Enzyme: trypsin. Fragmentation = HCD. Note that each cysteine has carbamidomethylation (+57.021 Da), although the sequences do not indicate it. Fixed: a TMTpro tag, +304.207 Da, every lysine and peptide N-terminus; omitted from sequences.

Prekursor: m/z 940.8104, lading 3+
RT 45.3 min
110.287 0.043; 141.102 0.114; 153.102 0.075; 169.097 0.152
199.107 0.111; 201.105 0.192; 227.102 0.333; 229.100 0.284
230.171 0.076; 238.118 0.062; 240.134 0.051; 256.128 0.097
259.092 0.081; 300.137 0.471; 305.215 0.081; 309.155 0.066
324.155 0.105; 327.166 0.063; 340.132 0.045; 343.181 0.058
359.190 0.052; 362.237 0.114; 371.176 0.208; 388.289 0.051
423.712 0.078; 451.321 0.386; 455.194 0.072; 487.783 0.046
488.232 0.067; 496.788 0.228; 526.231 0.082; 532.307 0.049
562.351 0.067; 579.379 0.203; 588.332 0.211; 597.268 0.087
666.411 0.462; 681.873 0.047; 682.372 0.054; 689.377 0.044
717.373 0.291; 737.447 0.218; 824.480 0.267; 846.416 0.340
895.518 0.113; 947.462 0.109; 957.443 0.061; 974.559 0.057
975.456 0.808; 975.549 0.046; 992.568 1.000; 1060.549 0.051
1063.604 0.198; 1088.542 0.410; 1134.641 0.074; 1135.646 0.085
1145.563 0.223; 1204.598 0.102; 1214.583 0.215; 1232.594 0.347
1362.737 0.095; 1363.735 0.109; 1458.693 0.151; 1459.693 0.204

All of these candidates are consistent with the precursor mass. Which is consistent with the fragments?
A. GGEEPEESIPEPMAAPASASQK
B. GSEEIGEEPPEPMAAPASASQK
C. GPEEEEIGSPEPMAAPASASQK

GPEEEEIGSPEPMAAPASASQK, option C. b and y ion matches: 16 for A, 16 for B and 22 for C.

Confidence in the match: 99%
Fragment matches: 141.102 int(AP-CO) | 169.097 int(AP) | 199.107 int(PE-CO) | 201.105 int(PM-CO) | 227.102 int(PE) | 229.100 int(PM) | 238.118 int(PAS-H2O) | 240.134 int(AAP) | 256.128 int(PAS) | 259.092 int(EE) | 300.137 int(PMA) | 305.215 cleaved tag | 324.155 int(PEP) | 327.166 int(APAS) | 362.237 b1 | 371.176 int(PMAA) | 451.321 y1 | 455.194 int(PEPM) | 487.783 y7-H2O 2+ | 496.788 y7 2+ | 526.231 int(PEPMA) | 532.307 y8 2+ | 562.351 y2-NH3 | 579.379 y2 | 588.332 b3 | 597.268 int(PEPMAA) | 666.411 y3 | 681.873 y11 2+ | 682.372 y11 2+ 13C | 689.377 a4 | 717.373 b4 | 737.447 y4 | 824.480 y5 | 846.416 b5 | 895.518 y6 | 947.462 a6 | 957.443 b6-H2O | 974.559 y7-H2O | 975.456 b6 | 975.549 y7-NH3 | 992.568 y7 | 1060.549 a7 | 1063.604 y8 | 1088.542 b7 | 1134.641 y9 | 1135.646 y9 13C | 1145.563 b8 | 1204.598 a9 | 1214.583 b9-H2O | 1232.594 b9 | 1362.737 y11 | 1363.735 y11 13C | 1458.693 b11 | 1459.693 b11 13C